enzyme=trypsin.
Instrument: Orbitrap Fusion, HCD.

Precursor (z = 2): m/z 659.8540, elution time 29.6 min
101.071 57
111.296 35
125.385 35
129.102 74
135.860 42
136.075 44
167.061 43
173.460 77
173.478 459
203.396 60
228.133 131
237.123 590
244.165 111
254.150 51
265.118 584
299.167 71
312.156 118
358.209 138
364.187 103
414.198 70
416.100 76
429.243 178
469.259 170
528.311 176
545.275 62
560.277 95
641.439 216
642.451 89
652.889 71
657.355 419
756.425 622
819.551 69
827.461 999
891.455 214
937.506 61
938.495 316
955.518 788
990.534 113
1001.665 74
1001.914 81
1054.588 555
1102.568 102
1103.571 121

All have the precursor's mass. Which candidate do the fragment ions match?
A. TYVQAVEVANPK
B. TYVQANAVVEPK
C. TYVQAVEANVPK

Answer: A, TYVQAVEVANPK.

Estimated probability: 0.99
Annotated peaks: imm(Q) at 101.071, y1-H2O at 129.102, imm(Y) at 136.075, int(VQ) at 228.133, a2 at 237.123, y2 at 244.165, b2 at 265.118, y3 at 358.209, b3 at 364.187, int(EVAN) at 414.198, y4 at 429.243, y9-H2O++ at 469.259, y5 at 528.311, b5-H2O at 545.275, y6 at 657.355, y7 at 756.425, y8 at 827.461, y9-H2O at 937.506, y9-NH3 at 938.495, y9 at 955.518, y10 at 1054.588